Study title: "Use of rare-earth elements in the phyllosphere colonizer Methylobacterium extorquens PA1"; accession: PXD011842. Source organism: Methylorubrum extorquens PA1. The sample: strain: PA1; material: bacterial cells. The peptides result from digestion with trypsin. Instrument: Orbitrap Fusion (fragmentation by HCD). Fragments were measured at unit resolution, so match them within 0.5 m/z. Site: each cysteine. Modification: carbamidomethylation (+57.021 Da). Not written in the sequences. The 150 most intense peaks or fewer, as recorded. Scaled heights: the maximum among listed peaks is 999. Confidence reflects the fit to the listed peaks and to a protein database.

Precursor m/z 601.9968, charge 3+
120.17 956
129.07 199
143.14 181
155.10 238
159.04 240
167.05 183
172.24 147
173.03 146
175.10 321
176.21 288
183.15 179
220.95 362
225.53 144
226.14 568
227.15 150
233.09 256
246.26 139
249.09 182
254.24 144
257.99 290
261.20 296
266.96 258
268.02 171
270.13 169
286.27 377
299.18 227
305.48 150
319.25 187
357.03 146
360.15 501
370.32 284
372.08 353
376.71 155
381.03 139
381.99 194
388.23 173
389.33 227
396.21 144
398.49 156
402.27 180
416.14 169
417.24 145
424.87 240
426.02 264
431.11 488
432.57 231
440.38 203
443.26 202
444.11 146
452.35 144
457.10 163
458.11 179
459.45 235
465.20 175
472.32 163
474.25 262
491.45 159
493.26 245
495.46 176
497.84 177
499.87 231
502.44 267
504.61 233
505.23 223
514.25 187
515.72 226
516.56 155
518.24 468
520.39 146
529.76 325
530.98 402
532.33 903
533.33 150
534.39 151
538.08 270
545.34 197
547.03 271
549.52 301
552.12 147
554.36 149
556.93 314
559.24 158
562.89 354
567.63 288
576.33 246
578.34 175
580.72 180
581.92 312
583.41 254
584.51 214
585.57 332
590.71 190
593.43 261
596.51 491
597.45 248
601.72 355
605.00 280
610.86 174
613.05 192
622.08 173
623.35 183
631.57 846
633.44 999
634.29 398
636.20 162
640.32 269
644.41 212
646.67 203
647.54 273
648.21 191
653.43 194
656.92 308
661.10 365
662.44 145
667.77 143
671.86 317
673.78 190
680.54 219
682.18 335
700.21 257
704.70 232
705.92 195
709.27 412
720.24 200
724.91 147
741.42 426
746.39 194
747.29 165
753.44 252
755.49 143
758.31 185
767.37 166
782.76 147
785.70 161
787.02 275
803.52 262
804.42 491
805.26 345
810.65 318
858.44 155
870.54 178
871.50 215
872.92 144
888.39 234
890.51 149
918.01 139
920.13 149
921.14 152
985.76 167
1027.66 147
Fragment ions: y1 +R at 175.10, y3 +AN at 360.15, y4 +A at 431.11, y5 +T at 532.33, y6 +T at 633.44, y7 +L at 746.39, y8 +G at 803.52, y8^2+ at 402.27, b2 +FT at 249.09, b4 +PQ at 474.25, b7 +PGI at 741.42, b8 +F at 888.39, b10^2+ +LG at 529.76, y5-H2O at 514.25, immonium F at 120.17, y5 13C at 533.33, y6 13C at 634.29
Possible sequences: {"FTPQPGIFLGLTTAANR": "99%"}
Elemental formula: C83H130N22O23
Error: +0.4 ppm
Cleavages seen: 11 of 16
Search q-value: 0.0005
Residues the ladder does not order: F1-T2, P3-Q4, P5-I7, A15-N16